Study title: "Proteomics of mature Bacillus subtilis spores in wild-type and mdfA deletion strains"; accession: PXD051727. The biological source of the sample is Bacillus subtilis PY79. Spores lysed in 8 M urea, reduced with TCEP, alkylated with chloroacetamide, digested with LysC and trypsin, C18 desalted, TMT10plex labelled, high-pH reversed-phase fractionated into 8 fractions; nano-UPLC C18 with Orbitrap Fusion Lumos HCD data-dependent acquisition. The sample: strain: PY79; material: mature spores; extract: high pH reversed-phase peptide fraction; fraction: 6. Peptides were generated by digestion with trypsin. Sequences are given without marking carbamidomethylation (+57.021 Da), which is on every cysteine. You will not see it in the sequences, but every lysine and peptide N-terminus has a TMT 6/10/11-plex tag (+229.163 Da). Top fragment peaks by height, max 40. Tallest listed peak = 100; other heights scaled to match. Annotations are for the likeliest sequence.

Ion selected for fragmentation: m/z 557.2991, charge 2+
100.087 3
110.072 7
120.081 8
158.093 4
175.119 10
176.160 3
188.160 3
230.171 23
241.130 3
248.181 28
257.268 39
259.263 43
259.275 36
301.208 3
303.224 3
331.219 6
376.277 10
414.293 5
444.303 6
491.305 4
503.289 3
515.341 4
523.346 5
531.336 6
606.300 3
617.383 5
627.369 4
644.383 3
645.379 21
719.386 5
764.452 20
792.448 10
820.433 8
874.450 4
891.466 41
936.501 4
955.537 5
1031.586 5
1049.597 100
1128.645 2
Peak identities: y1 (175.119), b1 (331.219), b2 (444.303), b3 (531.336), b4 (645.379), b5 (792.448), y1-NH3 (158.093), y5-CH4SO (606.300), y6-CH4SO (719.386), b4-H2O (627.369), a1 (303.224), a4 (617.383), a5 (764.452), imm F (120.081), whole tag (230.171)
Proposed sequence: TISNFM[Oxidation]R
How sure: very high, 99%
Modifications: oxidation on M6
Chemical formula: C45[13C]4H81N12[15N]O14S
Calculated monoisotopic mass: 1112.5851 Da
Mass error: -1.3 ppm
Backbone bonds with an ion: 6 of 6
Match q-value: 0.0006
From protein: Protein translocase subunit SecY (secY, P16336)
Protein positions: 4-10
Species: Bacillus subtilis
Measured neutral mass: 1112.584 Da
Residues whose order the peaks leave open: none